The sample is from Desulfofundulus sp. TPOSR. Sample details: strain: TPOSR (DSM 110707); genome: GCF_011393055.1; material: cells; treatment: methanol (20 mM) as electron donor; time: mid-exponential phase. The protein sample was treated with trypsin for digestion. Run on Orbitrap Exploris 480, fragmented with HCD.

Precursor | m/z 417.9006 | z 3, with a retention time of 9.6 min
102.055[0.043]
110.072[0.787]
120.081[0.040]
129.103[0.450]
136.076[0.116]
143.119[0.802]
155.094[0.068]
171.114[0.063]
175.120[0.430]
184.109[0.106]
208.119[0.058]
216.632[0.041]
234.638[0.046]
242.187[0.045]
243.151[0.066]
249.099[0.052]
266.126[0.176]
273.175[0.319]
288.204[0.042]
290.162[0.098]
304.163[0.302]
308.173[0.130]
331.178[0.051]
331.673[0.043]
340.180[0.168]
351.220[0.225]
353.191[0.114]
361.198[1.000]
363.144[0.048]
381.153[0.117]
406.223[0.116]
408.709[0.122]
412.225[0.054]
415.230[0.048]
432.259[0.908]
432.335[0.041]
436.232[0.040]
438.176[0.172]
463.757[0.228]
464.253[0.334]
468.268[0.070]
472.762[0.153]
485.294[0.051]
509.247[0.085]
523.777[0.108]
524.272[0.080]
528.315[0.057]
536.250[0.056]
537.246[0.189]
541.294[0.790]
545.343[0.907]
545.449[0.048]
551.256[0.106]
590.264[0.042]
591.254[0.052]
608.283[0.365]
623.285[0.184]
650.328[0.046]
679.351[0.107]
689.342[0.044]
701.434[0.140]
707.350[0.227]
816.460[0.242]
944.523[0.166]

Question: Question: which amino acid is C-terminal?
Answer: The residue is arginine (R).

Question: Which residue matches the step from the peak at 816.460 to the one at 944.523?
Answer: The spacing comes out at 128.063. That corresponds to glutamine (Q), residue mass 128.059.

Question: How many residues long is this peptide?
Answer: It has 11 residues.

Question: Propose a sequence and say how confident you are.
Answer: GIHQDGVLKER
Assignment confidence: secure, 99%

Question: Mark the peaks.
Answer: 102.055 = immonium E; 110.072 = immonium H; 143.119 = a(2); 171.114 = b(2); 175.120 = y(1); 208.119 = y(3)-17(2+); 216.632 = y(3)(2+); 242.187 = internal LK; 266.126 = internal HQ; 273.175 = y(4)(2+); 290.162 = b(3)-18; 304.163 = y(2); 308.173 = b(3); 351.220 = y(6)(2+); 361.198 = y(9)(3+); 381.153 = internal HQD; 412.225 = precursor-17(3+); 415.230 = y(3)-17; 432.259 = y(3); 436.232 = b(4); 438.176 = internal HQDG; 463.757 = y(8)-18(2+); 464.253 = y(8)-17(2+); 472.762 = y(8)(2+); 528.315 = y(4)-17; 541.294 = y(9)(2+); 545.343 = y(4); 551.256 = b(5); 591.254 = b(6)-17; 608.283 = b(6); 679.351 = a(7); 689.342 = b(7)-18; 701.434 = y(6); 707.350 = b(7); 816.460 = y(7); 944.523 = y(8)